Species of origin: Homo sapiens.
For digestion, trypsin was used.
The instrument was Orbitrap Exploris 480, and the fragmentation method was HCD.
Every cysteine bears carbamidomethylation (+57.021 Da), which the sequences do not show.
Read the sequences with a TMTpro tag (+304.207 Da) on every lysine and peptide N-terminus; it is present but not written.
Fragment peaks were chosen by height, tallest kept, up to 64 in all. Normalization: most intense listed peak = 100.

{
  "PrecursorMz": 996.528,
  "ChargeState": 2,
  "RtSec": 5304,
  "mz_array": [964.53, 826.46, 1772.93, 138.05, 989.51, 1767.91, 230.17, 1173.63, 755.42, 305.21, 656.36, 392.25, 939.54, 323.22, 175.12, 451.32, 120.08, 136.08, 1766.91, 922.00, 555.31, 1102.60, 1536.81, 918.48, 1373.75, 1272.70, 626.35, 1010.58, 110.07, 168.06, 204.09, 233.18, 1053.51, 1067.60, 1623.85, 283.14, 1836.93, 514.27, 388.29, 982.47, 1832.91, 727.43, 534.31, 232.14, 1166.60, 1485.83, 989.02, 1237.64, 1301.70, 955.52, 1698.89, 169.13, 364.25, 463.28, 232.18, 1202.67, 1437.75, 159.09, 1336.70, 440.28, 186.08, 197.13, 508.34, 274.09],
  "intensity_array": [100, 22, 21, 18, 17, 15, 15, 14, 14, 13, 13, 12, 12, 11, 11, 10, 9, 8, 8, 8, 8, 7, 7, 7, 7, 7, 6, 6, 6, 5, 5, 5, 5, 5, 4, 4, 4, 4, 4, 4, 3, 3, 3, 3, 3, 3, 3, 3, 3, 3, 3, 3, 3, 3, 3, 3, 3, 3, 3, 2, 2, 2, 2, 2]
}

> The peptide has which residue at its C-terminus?
Residue: arginine (R).

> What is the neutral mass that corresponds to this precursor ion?
It is 1991.041 Da, since (m/z − 1.00728) × 2 gives that value.

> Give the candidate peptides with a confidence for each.
#1 SYTVAIAGYALAQM[Oxidation]GR | 99%

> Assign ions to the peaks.
136.08 (imm(Y)), 175.12 (y1), 232.14 (y2), 305.21 (tag ion), 364.25 (a1), 392.25 (b1), 514.27 (y5-CH4SO), 555.31 (b2), 656.36 (b3), 727.43 (a4), 755.42 (b4), 826.46 (b5), 918.48 (y9-CH4SO), 939.54 (b6), 964.53 (prec-CH4SO²⁺), 982.47 (y9), 989.51 (y10-CH4SO), 1010.58 (b7), 1053.51 (y10), 1067.60 (b8), 1102.60 (y11-CH4SO), 1166.60 (y11), 1173.63 (y12-CH4SO), 1237.64 (y12), 1272.70 (y13-CH4SO), 1301.70 (b10), 1336.70 (y13), 1373.75 (y14-CH4SO), 1437.75 (y14), 1485.83 (b12), 1536.81 (y15-CH4SO)